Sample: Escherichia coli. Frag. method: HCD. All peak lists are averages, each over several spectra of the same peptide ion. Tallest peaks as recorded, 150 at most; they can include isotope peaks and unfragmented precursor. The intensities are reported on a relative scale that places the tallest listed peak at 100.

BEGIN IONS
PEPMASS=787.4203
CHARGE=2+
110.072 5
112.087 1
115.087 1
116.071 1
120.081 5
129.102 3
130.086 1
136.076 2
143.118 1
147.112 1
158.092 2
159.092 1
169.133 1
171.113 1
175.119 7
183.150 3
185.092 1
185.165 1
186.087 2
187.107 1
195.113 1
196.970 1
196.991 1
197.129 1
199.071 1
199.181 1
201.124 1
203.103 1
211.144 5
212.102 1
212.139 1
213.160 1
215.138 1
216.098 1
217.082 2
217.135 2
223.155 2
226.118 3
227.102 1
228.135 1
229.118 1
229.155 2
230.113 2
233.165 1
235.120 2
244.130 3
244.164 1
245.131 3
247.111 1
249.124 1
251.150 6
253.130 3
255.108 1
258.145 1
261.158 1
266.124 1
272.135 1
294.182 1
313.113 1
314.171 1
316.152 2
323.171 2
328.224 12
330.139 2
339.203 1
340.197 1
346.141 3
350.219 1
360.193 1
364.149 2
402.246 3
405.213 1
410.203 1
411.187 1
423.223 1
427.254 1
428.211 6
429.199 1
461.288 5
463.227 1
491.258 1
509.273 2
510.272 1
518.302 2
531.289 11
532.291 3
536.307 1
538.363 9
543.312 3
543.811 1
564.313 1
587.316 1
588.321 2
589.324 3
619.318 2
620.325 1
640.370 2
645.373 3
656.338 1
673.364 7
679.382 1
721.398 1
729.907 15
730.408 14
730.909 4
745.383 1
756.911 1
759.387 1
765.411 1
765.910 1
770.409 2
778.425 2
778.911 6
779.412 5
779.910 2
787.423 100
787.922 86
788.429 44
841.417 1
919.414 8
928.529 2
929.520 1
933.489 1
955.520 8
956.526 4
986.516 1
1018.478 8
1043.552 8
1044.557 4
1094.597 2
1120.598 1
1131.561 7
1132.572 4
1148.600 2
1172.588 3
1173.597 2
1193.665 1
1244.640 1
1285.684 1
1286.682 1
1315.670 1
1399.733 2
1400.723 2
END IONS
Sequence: DTFVRPLVDELNR
Posterior probability: 0.99
PTMs: none | Elemental formula: C69H112N20O22 | Calculated mass: 1572.8260 Da | Matched intensity: 64% | Backbone bonds with an ion: 11 of 12
Fragment assignments:
y1: 175.119
y3: 402.246
y4: 531.289
y6: 745.383
y8: 955.520
y11++: 679.382
y12++: 729.907
b2: 217.082
b3: 364.149
b4: 463.227
b5: 619.318
b8: 928.529
b9: 1043.552
b10: 1172.588
b11: 1285.684
b12: 1399.733
y1-NH3: 158.092
y2-NH3: 272.135
y9-NH3: 1094.597
y10-NH3: 1193.665
y12-NH3++: 721.398
b2-H2O: 199.071
b3-H2O: 346.141
precursor-H2O++: 778.425
precursor-NH3++: 778.911
precursor++: 787.423
Imm-R-NH3: 112.087
Imm-F: 120.081
y4 iso1: 532.291
b5 iso1: 620.325
y12++ iso1: 730.408
y12++ iso2: 730.909
precursor-NH3++ iso1: 779.412
precursor-NH3++ iso2: 779.910
precursor++ iso1: 787.922
precursor++ iso2: 788.429
b8 iso1: 929.520
y8 iso1: 956.526
b9 iso1: 1044.557
b10 iso1: 1173.597
b11 iso1: 1286.682
b12 iso1: 1400.723